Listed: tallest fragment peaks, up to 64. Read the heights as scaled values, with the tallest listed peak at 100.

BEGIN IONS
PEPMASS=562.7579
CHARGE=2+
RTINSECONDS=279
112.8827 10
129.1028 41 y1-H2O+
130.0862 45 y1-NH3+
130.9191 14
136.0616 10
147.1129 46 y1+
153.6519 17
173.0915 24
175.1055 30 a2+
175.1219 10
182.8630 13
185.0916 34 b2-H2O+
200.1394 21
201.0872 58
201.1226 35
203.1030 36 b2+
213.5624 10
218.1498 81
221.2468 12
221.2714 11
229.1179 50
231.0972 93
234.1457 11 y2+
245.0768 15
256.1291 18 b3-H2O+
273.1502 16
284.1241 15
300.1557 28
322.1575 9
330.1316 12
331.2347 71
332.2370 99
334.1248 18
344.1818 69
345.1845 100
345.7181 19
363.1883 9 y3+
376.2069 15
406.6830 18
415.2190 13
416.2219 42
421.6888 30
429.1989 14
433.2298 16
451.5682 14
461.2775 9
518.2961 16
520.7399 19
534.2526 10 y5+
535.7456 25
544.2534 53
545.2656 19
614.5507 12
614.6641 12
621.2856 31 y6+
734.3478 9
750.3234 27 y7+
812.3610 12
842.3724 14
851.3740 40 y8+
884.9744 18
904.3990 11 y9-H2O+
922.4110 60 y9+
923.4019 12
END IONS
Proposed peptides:
#1 TTATESGNESK: 99%
PTMs: none
Elemental formula: C43H73N13O22
Calculated monoisotopic mass: 1123.4993 Da
Precursor error: +1.7 ppm
Bond coverage: 8 of 10
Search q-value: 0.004
Protein: cAMP-dependent protein kinase type 1 (TPK1, P06244)
Taxon: Saccharomyces cerevisiae

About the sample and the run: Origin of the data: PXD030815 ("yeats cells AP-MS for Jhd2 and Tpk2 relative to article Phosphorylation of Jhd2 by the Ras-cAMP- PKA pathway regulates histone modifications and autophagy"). The sample was obtained from Saccharomyces cerevisiae. Sample details: material: affinity-purified protein complexes from cell lysate; medium: YPD rich medium; time: grown to OD600 1.0; extract: anti-FLAG or IgG bead affinity purification, on-bead trypsin digest. Cleavage enzyme: trypsin. Acquisition: HCD on Q Exactive HF.